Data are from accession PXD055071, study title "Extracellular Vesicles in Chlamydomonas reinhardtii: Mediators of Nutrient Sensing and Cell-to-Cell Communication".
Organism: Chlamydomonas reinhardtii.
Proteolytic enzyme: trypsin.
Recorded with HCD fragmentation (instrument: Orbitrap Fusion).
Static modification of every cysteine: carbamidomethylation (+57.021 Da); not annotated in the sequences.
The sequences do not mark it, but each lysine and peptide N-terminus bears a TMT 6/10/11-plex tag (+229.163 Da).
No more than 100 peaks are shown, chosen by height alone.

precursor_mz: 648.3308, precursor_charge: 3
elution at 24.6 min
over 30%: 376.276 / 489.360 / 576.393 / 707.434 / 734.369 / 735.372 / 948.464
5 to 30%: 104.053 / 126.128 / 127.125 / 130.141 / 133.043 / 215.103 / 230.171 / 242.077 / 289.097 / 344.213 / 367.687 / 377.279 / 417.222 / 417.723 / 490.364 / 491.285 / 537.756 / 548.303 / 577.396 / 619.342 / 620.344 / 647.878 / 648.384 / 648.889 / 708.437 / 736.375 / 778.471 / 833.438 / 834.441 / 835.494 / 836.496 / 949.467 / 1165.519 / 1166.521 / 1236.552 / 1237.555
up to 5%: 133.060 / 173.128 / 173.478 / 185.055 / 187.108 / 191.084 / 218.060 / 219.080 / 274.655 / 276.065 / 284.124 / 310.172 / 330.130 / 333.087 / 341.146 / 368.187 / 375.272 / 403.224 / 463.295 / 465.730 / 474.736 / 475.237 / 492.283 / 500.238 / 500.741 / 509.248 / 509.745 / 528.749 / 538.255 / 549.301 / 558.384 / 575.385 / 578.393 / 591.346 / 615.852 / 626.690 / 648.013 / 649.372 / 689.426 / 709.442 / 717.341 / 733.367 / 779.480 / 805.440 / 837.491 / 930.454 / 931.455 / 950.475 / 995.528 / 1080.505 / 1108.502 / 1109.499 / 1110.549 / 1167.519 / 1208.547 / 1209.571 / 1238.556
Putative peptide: NFGADVDCGAMSIK
Estimated confidence: 99%
PTMs: only the fixed ones | Elemental formula: C77[13C]8H137N19[15N]2O26S2 | Monoisotopic mass: 1941.9694 Da | Error: +0.6 ppm | Intensity explained: 83% | Bonds covered: 13 of 13 | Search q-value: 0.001 | Taxon: Chlamydomonas reinhardtii | Observed mass: 1941.971 Da
Fragment annotation:
104.05	imm. M
126.13	reporter ion
127.13	reporter ion
130.14	reporter ion
133.04	imm. C(cam)
187.11	internal DV-CO
191.08	internal MS-CO
215.10	internal DV
218.06	internal CG
219.08	internal MS
230.17	cleaved tag
276.07	internal DC
289.10	internal CGA
330.13	internal DVD
333.09	internal DCG
344.21	b(1)+
376.28	y(1)+
377.28	y(1)+ isotope
489.36	y(2)+
490.36	y(2)+ isotope
491.29	b(2)+
548.30	b(3)+
549.30	b(3)+ isotope
558.38	y(3)-H2O+
576.39	y(3)+
577.40	y(3)+ isotope
591.35	a(4)+
619.34	b(4)+
620.34	b(4)+ isotope
689.43	y(4)-H2O+
707.43	y(4)+
708.44	y(4)+ isotope
709.44	y(4)+ 2nd isotope
717.34	b(5)-NH3+
734.37	b(5)+
735.37	b(5)+ isotope
736.38	b(5)+ 2nd isotope
778.47	y(5)+
779.48	y(5)+ isotope
805.44	a(6)+
833.44	b(6)+
834.44	b(6)+ isotope
835.49	y(6)+
836.50	y(6)+ isotope
930.45	b(7)-H2O+
931.46	b(7)-H2O+ isotope
948.46	b(7)+
949.47	b(7)+ isotope
950.48	b(7)+ 2nd isotope
995.53	y(7)+
1080.51	a(8)+
1108.50	b(8)+
1109.50	b(8)+ isotope
1110.55	y(8)+
1165.52	b(9)+
1166.52	b(9)+ isotope
1167.52	b(9)+ 2nd isotope
1236.55	b(10)+
1237.56	b(10)+ isotope
1238.56	b(10)+ 2nd isotope